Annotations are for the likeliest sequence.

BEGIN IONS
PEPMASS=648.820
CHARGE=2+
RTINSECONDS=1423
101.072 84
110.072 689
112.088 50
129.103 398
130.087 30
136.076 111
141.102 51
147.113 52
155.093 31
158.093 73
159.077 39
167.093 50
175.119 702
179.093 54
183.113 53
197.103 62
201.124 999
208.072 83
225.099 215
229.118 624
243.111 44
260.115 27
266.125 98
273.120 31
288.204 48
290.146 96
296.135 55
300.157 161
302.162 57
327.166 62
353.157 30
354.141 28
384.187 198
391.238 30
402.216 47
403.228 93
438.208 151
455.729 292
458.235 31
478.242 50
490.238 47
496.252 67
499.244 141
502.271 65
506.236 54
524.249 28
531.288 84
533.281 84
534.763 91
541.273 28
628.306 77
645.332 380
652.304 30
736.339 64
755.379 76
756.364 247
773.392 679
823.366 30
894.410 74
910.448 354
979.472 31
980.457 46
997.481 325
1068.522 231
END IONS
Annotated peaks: 175.119 y(1) +R, 290.146 y(2) +D, 403.228 y(3) +L, 531.288 y(4) +Q, 645.332 y(5) +N, 773.392 y(6) +Q, 910.448 y(7) +H, 455.729 y(7) 2+, 997.481 y(8) +S, 499.244 y(8) 2+, 1068.522 y(9) +A, 534.763 y(9) 2+, 229.118 b(2) +DL, 300.157 b(3) +A, 524.249 b(5) +SH, 652.304 b(6) +Q, 894.410 b(8) +NQ, 158.093 y(1)-NH3, 273.120 y(2)-NH3, 628.306 y(5)-NH3, 755.379 y(6)-H2O, 756.364 y(6)-NH3, 979.472 y(8)-H2O, 980.457 y(8)-NH3, 490.238 y(8)-H2O 2+, 506.236 b(5)-H2O, 201.124 a(2), 496.252 a(5), 159.077 internal-AS, 197.103 internal-SH-CO, 225.099 internal-SH, 243.111 internal-QN, 266.125 internal-HQ, 296.135 internal-ASH, 353.157 internal-SHQ, 101.072 imm(Q), 110.072 imm(H), 112.088 imm(R-NH3)
Best match: DLASHQNQLDR
Confidence: 0.99
Molecular formula: C52H85N19O20 | Share of listed intensity explained: 80% | Measured neutral mass: 1295.625 Da | Specificity: one end was not made by the enzyme | Residues whose order the peaks leave open: D1-L2

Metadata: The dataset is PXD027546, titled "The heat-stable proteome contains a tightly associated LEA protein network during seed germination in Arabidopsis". Source organism: Arabidopsis thaliana. Conditions of this sample: strain: Col-0; genotype: wild type; extract: heat-stable protein fraction. The sample was digested using trypsin. MS instrument: Q Exactive HF | fragmentation: HCD.